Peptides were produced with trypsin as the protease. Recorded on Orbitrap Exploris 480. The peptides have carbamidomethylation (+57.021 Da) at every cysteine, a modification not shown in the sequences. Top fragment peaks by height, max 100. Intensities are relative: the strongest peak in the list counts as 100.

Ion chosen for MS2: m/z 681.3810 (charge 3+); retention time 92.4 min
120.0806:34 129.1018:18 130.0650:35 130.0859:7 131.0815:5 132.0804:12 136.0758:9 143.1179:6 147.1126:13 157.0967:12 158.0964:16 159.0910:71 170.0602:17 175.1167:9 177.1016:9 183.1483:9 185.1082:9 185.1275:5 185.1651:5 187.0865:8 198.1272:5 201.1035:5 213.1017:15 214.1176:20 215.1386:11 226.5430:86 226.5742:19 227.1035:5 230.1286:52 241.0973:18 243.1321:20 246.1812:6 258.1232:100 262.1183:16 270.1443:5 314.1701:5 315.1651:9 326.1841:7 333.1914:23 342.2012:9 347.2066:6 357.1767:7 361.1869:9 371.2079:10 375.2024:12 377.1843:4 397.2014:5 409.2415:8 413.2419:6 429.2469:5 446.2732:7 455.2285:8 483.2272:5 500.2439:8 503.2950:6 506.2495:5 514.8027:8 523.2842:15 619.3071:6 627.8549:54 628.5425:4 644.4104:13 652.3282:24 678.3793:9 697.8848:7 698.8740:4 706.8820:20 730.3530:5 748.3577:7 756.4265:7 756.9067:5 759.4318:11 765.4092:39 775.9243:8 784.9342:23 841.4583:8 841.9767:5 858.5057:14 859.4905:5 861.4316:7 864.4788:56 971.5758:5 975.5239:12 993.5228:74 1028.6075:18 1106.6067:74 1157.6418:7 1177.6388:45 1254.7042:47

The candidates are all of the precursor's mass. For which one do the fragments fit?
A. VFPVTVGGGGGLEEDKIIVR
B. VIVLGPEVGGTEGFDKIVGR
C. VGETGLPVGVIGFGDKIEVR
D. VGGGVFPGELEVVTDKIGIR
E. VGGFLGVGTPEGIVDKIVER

E

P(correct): 99%
Peaks accounted for: F immonium (120.0806), a2 (129.1018), b2 (157.0967), y1 (175.1167), b3 (214.1176), int(GGF) (262.1183), int(GVGT) (315.1651), a4 (333.1914), int(IVE) (342.2012), b4 (361.1869), int(GGFL) (375.2024), y9 2+ (514.8027), y11 2+ (627.8549), y5 (644.4104), y12 2+ (678.3793), y13-H2O 2+ (697.8848), y13 2+ (706.8820), y14 2+ (756.4265), y6 (759.4318), y15-H2O 2+ (775.9243), y15 2+ (784.9342), y7 (858.5057), y8 (971.5758), y9 (1028.6075), y10 (1157.6418), y11 (1254.7042)